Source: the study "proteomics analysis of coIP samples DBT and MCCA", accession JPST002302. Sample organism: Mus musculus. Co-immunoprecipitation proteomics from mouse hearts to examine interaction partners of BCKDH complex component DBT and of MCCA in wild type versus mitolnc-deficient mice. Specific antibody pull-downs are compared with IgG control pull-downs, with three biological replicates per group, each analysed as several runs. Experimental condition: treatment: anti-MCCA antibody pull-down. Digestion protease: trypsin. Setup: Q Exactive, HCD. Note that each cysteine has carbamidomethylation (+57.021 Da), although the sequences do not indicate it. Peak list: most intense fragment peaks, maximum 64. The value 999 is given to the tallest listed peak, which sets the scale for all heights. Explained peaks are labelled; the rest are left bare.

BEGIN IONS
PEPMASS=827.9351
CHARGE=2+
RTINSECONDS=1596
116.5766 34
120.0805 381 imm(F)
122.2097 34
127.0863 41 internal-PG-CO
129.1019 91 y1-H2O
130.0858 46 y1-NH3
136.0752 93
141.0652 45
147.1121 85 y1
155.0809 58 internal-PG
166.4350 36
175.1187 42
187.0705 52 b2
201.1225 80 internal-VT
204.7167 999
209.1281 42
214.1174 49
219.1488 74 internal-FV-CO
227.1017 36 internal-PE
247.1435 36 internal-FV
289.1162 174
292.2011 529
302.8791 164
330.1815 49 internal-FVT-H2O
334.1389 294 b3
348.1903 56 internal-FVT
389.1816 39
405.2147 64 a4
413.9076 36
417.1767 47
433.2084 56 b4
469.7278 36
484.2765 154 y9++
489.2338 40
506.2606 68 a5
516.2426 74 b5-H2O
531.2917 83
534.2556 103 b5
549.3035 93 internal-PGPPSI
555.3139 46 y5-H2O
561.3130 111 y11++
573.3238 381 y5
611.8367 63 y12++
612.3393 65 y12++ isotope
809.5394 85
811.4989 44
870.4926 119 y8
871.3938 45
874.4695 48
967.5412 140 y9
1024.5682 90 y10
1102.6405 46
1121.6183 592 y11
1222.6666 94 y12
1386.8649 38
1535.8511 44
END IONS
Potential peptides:
- N[+0.9840]AFVTPGPPSIPEVTK, probability 98%
Mods: deamidation on N1
Formula: C76H119N17O24
Calculated monoisotopic mass: 1653.8614 Da
Error: -3.5 ppm
Intensity explained: 56%
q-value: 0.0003
Precursor neutral mass: 1653.856 Da